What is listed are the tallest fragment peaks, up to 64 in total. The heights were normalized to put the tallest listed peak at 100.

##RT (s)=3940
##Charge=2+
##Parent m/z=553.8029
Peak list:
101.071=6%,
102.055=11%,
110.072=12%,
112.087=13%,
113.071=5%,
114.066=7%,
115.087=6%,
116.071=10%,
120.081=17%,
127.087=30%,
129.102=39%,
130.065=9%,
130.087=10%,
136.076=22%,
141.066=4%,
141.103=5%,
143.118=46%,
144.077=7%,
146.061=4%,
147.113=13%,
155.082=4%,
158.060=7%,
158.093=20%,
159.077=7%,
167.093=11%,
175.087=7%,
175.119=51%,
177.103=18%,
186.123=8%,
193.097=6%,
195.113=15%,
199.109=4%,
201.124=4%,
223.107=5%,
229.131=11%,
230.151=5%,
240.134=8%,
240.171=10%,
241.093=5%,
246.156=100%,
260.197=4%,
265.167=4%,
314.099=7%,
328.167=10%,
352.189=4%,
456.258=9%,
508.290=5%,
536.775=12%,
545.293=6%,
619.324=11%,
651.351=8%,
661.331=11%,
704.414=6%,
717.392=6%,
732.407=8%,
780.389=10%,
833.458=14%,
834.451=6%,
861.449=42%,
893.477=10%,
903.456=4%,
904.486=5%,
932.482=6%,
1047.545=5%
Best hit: (cam)-RIEYIEAR (likely, 75%)
Measured neutral mass: 1105.591 Da
Ions assigned: 102.055 (E immonium) | 112.087 (R-NH3 immonium) | 136.076 (Y immonium) | 158.093 (y1-NH3+) | 175.119 (y1+) | 229.131 (y2-NH3+) | 246.156 (y2+) | 456.258 (b3+) | 545.293 (p-NH3++) | 619.324 (b4+) | 651.351 (y5+) | 704.414 (a5+) | 732.407 (b5+) | 780.389 (y6+) | 833.458 (a6+) | 861.449 (b6+) | 893.477 (y7+) | 904.486 (a7+) | 932.482 (b7+)

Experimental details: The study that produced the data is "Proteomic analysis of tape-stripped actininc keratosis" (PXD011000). Sample from Homo sapiens. Sample conditions: material: skin stratum corneum (tape strip); clinical group: actinic keratosis lesion. Digestion protease: trypsin. Instrument: Q Exactive, HCD.